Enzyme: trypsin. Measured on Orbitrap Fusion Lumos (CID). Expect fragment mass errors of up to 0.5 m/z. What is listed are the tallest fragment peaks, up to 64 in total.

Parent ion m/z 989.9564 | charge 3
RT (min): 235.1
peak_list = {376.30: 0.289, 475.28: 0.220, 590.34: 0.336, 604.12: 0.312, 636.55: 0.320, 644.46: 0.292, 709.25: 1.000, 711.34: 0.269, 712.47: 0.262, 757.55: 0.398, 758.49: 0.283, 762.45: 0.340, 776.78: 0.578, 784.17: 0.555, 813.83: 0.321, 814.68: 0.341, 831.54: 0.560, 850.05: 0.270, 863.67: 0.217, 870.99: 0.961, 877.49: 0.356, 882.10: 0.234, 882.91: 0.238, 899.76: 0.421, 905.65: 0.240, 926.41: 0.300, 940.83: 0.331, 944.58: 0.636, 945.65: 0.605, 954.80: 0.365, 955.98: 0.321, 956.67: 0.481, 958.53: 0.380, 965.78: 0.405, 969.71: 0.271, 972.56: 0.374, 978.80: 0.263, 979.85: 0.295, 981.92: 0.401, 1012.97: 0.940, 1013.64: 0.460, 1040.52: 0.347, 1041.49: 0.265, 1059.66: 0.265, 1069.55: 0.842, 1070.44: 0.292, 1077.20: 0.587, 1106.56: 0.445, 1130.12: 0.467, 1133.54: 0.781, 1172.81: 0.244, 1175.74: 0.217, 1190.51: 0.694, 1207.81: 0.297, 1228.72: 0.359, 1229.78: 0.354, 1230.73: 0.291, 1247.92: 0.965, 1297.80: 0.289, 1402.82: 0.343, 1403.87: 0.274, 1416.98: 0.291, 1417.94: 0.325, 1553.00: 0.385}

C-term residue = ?
Lysine, written K.

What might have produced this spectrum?
(+229.16)-GK(+229.16)LPPGPTPLPIIGNILQIDVK(+229.16) (confidence 0.99)

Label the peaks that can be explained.
y1 = 376.30, y2 = 475.28, y3 = 590.34, b8²⁺ = 604.12, b2 = 644.46, b10²⁺ = 709.25, b3 or b11²⁺ = 757.55, y12²⁺ = 776.78, y5 = 831.54, b13²⁺ = 870.99, y6 = 944.58, b16²⁺ = 1012.97, b17²⁺ = 1069.55, y19²⁺ = 1106.56, b18²⁺ = 1133.54, y9 = 1228.72, b10 = 1416.98

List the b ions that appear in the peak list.
b2, b8, b10, b13, b16, b17 and b18.

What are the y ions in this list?
y1, y2, y3, y5, y6, y9, y12 and y19.